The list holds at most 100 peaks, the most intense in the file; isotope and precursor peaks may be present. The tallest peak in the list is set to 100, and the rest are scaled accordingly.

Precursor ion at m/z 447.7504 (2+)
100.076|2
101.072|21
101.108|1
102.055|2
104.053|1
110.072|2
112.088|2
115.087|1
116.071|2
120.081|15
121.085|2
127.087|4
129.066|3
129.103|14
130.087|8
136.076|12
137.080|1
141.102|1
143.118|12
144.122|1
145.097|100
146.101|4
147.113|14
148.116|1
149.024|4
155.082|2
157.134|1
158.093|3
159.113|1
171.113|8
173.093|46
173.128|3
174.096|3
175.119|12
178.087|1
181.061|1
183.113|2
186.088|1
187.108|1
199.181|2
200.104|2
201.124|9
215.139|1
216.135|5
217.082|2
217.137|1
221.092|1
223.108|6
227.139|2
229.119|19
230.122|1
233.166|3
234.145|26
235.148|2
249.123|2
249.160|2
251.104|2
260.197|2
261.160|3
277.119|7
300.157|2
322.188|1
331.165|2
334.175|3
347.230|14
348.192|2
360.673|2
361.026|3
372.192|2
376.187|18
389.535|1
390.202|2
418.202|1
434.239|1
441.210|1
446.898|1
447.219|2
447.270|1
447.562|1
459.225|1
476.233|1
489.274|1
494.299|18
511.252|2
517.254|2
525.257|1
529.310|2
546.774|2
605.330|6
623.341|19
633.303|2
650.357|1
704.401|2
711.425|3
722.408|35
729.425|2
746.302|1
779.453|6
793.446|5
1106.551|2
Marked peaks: 147.11 = y1 | 234.15 = y2 | 347.23 = y3 | 494.30 = y4 | 623.34 = y5 | 722.41 = y6 | 793.45 = y7 | 173.09 = b2 | 129.10 = y1-H2O | 130.09 = y1-NH3 | 216.14 = y2-H2O | 605.33 = y5-H2O | 704.40 = y6-H2O | 155.08 = b2-H2O | 145.10 = a2 | 143.12 = int. AV-CO | 171.11 = int. AV | 173.13 = int. LS-CO | 183.11 = int. LS-H2O | 201.12 = int. LS | 229.12 = int. VE | 233.17 = int. FL-CO | 249.12 = int. EF-CO | 261.16 = int. FL | 277.12 = int. EF | 300.16 = int. AVE | 348.19 = int. FLS | 372.19 = int. EFL-H2O | 376.19 = int. VEF | 390.20 = int. EFL | 489.27 = int. VEFL | 101.11 = immonium K | 102.06 = immonium E | 120.08 = immonium F | 121.09 = immonium F iso1 | 144.12 = int. AV-CO iso1 | 146.10 = a2 iso1 | 148.12 = y1 iso1 | 174.10 = b2 iso1 | 217.14 = y2-H2O iso1 | 230.12 = int. VE iso1 | 235.15 = y2 iso1
Leading candidate: TAVEFLSK
Match confidence: 0.99
Lower-ranked matches: none
Precursor mass error: +0.5 ppm
Cleavages seen: 7 of 7
Protein: ATP-dependent RNA helicase DHX30 (DHX30, Q7L2E3)
Protein's organism: Homo sapiens
Neutral mass: 893.486 Da
Residues whose order the peaks leave open: none

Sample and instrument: Organism: Homo sapiens. Enzymatic digestion was performed using trypsin. For these measurements the instrument was Q Exactive. Where isotope peaks gave a fragment's charge, it was converted to its singly charged m/z.